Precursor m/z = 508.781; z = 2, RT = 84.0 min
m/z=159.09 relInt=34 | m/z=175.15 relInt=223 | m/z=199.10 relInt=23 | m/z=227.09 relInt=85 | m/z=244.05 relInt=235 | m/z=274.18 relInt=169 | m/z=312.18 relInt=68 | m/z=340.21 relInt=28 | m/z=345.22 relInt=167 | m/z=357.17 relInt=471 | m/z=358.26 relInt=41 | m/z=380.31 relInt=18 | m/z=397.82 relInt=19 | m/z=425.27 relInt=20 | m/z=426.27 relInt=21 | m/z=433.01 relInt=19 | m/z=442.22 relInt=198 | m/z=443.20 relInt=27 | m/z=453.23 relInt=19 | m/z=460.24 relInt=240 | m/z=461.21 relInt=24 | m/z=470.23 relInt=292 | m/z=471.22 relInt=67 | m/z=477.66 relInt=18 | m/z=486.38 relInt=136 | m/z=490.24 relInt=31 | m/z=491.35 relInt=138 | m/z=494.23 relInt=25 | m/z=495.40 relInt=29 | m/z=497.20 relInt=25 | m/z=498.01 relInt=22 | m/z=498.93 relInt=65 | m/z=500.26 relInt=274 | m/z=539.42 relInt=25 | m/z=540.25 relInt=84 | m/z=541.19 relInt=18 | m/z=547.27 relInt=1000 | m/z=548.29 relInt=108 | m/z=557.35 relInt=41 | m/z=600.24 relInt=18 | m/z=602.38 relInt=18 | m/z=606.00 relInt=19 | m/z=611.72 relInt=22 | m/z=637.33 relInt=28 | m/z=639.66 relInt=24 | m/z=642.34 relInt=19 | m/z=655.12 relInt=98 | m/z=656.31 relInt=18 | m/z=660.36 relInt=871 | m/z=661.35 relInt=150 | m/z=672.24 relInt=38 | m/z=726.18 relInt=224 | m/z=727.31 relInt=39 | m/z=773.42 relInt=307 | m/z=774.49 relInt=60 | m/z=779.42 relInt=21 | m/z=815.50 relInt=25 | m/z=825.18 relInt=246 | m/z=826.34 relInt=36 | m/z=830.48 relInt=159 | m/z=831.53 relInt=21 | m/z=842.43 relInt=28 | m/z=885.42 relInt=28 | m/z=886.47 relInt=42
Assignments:
| m/z | ion |
|---|---|
| 175.15 | y1 +R |
| 274.18 | y2 +V |
| 345.22 | y3 +A |
| 460.24 | y4 +D |
| 547.27 | y5 +S |
| 660.36 | y6 +I |
| 773.42 | y7 +L |
| 830.48 | y8 +G |
| 244.05 | b2 +WG |
| 357.17 | b3 +L |
| 470.23 | b4 +I |
| 557.35 | b5 +S |
| 672.24 | b6 +D |
| 842.43 | b8 +AV |
| 642.34 | y6-H2O |
| 227.09 | b2-NH3 |
| 539.42 | b5-H2O |
| 442.22 | y4-H2O or a4 |
| 358.26 | b3 isotope |
| 461.21 | y4 isotope |
| 471.22 | b4 isotope |
| 548.29 | y5 isotope |
| 661.35 | y6 isotope |
| 774.49 | y7 isotope |
| 831.53 | y8 isotope |
Best match: WGLISDAVR
Posterior probability: 99%
Mods: none | Elemental formula: C46H73N13O13 | Backbone bonds with an ion: 8 of 8 | Observed mass: 1015.547 Da

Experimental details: Digested with trypsin. Spectra from LTQ Orbitrap, fragmentation method CID. Fragment masses are of low resolution, good to about 0.5 m/z.